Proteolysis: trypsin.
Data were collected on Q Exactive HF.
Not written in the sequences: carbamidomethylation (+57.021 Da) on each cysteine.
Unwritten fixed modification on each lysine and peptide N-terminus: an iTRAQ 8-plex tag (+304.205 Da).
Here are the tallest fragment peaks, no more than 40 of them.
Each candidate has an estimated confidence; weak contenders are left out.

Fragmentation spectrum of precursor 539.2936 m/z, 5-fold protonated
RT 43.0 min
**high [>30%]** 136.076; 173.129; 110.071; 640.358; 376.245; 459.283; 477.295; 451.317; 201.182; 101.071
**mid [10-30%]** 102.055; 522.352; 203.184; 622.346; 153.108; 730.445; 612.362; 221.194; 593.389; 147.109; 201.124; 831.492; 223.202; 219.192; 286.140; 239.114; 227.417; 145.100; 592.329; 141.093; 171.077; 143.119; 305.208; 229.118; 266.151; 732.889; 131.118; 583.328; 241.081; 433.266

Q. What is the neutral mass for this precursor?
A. Neutral mass = 5 × (m/z − 1.00728) = 2691.432 Da.

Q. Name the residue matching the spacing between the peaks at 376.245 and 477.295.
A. Delta = 101.050; match: threonine (T) (residue mass 101.048).

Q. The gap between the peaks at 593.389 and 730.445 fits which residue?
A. Spacing 137.056 -> histidine (H), residue mass 137.059.

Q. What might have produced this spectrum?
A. ATYIQTVEEGINTHTHAAK (very strong)

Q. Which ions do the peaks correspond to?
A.
mz,ion
101.071,imm(Q)
102.055,imm(E)
110.071,imm(H)
136.076,imm(Y)
173.129,internal TV-CO
201.124,internal TV
229.118,internal VE
239.114,internal TH
376.245,b1
451.317,y1
459.283,b2-H2O
477.295,b2
522.352,y2
583.328,y8-H2O++
592.329,y8++
593.389,y3
612.362,a3
622.346,b3-H2O
640.358,b3
730.445,y4
732.889,y11-H2O++
831.492,y5